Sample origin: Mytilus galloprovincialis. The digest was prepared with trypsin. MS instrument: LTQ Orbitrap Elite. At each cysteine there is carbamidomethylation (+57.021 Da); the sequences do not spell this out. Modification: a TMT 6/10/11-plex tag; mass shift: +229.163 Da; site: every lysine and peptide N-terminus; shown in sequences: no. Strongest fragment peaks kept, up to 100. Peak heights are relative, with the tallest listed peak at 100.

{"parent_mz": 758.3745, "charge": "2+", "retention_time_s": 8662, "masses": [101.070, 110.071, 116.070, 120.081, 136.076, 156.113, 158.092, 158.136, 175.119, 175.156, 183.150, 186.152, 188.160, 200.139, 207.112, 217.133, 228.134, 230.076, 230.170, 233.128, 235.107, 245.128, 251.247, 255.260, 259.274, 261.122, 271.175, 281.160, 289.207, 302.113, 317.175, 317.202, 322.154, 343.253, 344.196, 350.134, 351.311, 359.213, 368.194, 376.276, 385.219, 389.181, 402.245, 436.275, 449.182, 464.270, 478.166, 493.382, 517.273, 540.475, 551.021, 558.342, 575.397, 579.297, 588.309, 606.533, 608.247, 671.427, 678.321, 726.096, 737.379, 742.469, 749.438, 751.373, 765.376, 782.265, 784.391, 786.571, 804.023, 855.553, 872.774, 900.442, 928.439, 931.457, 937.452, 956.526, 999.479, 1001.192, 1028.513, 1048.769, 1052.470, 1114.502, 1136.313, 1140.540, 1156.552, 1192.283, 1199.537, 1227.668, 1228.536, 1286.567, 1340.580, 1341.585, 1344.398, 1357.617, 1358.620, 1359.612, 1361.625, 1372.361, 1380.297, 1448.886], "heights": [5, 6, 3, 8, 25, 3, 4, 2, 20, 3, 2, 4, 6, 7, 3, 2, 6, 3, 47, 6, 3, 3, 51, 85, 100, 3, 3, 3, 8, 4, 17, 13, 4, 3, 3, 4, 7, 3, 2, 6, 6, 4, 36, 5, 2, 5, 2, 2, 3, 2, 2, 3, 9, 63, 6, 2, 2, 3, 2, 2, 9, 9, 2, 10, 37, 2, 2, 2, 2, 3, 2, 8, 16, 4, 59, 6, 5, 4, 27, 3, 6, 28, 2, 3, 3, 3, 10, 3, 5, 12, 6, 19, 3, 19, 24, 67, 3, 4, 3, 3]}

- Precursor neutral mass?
  The neutral mass is 1514.734 Da, from (m/z − 1.00728) × 2.

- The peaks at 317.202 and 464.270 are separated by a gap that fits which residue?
  Here the gap is 147.068, a match for phenylalanine (F) with its residue mass of 147.068.

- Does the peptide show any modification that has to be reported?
  Modifications to report: none.

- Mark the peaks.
  120.08: imm. F; 136.08: imm. Y; 158.09: y1-NH3; 175.12: y1; 230.17: cleaved tag; 271.18: y2-NH3; 289.21: a1; 317.20: b1; 350.13: YAD internal; 385.22: y3-NH3; 402.25: y3; 436.28: a2; 449.18: FDW internal; 464.27: b2; 517.27: y4; 579.30: b3; 588.31: y5; 737.38: a4; 751.37: y6; 765.38: b4; 900.44: a5; 928.44: b5; 937.45: y7; 999.48: b6; 1052.47: y8; 1114.50: b7; 1199.54: y9; 1228.54: b8

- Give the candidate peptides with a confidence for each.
  1) SFDWYADNIR, 99%